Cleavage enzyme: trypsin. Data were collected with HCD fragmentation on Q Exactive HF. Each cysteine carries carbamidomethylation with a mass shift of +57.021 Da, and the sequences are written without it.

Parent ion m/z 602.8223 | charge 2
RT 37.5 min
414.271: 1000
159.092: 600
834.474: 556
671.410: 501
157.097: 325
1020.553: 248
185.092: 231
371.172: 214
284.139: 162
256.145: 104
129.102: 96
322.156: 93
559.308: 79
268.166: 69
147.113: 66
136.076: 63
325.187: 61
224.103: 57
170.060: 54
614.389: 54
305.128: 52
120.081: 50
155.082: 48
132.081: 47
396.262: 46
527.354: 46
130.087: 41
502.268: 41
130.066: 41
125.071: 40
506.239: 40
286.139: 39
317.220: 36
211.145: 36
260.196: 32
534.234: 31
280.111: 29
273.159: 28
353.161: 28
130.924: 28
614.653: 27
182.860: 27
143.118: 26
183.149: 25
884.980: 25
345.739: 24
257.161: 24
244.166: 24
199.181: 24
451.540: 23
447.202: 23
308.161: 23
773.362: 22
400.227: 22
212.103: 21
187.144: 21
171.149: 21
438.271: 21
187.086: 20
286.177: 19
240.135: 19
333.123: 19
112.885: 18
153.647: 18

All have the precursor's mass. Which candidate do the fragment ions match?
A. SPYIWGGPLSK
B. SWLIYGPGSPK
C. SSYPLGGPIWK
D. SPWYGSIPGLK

Choice D, SPWYGSIPGLK.

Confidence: secure, 99%
Fragment assignments: 414.27 is y4, 159.09 is imm(W), 834.47 is y8, 671.41 is y7, 157.10 is a2, 1020.55 is y9, 185.09 is b2, 371.17 is b3, 284.14 is internal PW, 256.15 is internal PW-CO, 129.10 is y1-H2O, 559.31 is y10²⁺, 268.17 is internal IPG, 147.11 is y1, 136.08 is imm(Y), 614.39 is y6, 155.08 is internal PG, 396.26 is y4-H2O, 527.35 is y5, 130.09 is y1-NH3, 502.27 is y9-NH3²⁺, 506.24 is a4, 317.22 is y3, 211.15 is internal IP, 260.20 is y2, 534.23 is b4, 353.16 is b3-H2O, 183.15 is internal IP-CO, 447.20 is internal PWY, 773.36 is b7-H2O